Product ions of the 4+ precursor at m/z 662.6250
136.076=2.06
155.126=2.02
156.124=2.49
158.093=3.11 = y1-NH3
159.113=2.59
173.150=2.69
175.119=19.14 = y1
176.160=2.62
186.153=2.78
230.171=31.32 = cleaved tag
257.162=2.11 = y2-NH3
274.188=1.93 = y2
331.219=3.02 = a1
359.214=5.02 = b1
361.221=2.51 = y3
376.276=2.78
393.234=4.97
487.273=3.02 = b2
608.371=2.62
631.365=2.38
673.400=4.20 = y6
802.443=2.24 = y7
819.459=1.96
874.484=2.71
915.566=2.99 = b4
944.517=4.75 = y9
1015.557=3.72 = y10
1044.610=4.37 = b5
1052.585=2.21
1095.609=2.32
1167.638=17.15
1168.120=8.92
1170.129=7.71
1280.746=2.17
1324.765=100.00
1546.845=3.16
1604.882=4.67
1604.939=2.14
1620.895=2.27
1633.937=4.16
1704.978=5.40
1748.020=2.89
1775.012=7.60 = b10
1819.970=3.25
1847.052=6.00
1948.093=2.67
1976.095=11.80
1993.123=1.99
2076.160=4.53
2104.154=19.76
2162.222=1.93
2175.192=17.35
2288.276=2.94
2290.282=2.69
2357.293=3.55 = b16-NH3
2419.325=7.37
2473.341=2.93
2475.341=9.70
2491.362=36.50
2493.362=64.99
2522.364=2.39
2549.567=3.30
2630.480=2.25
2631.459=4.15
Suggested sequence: (+229.16)-EQAK(+229.16)EAC(+57.02)K(+229.16)AAAEQAISVR
Posterior probability: 90%
Elemental formula: C104[13C]12H198N29[15N]3O35S | Calculated mass: 2646.4732 Da | Precursor error: -0.9 ppm | Organism: Homo sapiens | Neutral mass: 2646.471 Da

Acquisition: The analysed material came from Homo sapiens. Conditions of this sample: strain: iPSC line with NKX2-1 GFP and SFTPC tdTomato reporters; material: iPSC-derived alveolar epithelial type 2 cells; genotype: doxycycline-inducible KRAS G12D in AAVS1; extract: whole proteome; tmt mix: doxycycline vs vehicle. Digest: trypsin. Run on Q Exactive HF-X. The peak lists were processed by MaxQuant, which moves fragments of known charge to their 1+ m/z.